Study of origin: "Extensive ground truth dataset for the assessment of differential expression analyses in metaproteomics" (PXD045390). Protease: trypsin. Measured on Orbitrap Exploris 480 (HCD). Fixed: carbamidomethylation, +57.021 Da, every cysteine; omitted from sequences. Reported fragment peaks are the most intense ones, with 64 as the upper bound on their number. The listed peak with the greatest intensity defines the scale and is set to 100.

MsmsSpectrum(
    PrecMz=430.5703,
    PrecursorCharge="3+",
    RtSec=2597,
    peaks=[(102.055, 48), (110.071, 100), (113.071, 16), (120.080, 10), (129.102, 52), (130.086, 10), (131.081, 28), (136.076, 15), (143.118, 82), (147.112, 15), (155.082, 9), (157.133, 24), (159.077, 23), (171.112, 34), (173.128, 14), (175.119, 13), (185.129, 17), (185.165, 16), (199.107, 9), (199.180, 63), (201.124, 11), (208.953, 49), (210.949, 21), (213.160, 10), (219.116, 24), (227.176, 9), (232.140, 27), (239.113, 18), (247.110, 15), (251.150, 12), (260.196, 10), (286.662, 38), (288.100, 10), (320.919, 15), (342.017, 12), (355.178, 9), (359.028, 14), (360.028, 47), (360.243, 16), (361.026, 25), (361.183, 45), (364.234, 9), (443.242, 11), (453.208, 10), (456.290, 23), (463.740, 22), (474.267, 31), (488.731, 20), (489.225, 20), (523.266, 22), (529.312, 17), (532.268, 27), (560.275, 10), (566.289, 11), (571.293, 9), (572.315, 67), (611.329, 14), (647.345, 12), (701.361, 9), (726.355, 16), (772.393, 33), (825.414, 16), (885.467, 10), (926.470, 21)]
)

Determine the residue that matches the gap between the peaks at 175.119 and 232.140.
The distance between the peaks is 57.021, which fits the residue mass of glycine (G), 57.021.

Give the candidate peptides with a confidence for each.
{"LIHTVDHIEGR": "99%"}

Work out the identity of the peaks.
  102.055 immonium E
  110.071 immonium H
  175.119 y1
  199.180 a2
  227.176 b2
  232.140 y2
  361.183 y3
  364.234 b3
  453.208 internal-HTVD
  463.740 y8^2
  474.267 y4
  523.266 y9-18^2
  532.268 y9^2
  611.329 y5
  726.355 y6
  825.414 y7
  926.470 y8

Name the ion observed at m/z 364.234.
m/z 364.234, ion b3, the first 3 residues (LIH), charge 1+.

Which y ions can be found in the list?
y1, y2, y3, y4, y5, y6, y7, y8 and y9.